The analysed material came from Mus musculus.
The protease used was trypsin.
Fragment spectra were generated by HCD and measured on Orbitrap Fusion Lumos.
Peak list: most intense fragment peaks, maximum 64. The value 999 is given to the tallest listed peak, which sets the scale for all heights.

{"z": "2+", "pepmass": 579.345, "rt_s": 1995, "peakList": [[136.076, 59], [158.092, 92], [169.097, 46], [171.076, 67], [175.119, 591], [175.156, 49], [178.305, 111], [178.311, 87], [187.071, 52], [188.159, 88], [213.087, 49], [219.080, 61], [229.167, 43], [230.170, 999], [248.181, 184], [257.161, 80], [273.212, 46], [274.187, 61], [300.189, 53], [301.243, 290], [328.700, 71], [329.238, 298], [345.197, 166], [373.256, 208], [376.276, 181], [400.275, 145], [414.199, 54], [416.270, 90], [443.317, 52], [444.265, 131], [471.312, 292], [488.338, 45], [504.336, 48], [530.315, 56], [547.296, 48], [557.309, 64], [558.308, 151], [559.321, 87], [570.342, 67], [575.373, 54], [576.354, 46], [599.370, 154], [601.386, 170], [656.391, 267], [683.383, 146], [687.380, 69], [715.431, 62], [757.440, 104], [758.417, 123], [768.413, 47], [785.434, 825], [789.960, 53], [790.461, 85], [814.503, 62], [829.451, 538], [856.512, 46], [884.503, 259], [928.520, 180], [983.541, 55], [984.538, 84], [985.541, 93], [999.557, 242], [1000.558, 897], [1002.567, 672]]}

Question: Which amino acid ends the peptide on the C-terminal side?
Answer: The residue is arginine (R).

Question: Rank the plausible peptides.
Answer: [TMT6plex]-VAAQGEVVR
Confidence: confident, 99%

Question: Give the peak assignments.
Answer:
* 175.119 = y1 +R
* 274.187 = y2 +V
* 373.256 = y3 +V
* 559.321 = y5 +GE
* 687.380 = y6 +Q
* 758.417 = y7 +A
* 829.451 = y8 +A
* 329.238 = b1 +[TMT6plex]-V
* 400.275 = b2 +A
* 471.312 = b3 +A
* 599.370 = b4 +Q
* 656.391 = b5 +G
* 785.434 = b6 +E
* 884.503 = b7 +V
* 158.092 = y1-NH3
* 257.161 = y2-NH3
* 768.413 = b6-NH3
* 301.243 = a1
* 443.317 = a3
* 757.440 = a6
* 856.512 = a7
* 570.342 = precursor-H2O++
* 187.071 = internal-GE
* 414.199 = internal-QGEV
* 230.170 = tag ion

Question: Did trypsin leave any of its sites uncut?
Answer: No.

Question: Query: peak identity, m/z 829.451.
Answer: Peak m/z 829.451 -> y8: the last 8 residues (AAQGEVVR), charge 1+.

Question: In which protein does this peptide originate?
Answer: Bifunctional glutamate/proline--tRNA ligase (Eprs1, Q8CGC7), residues 830 to 838.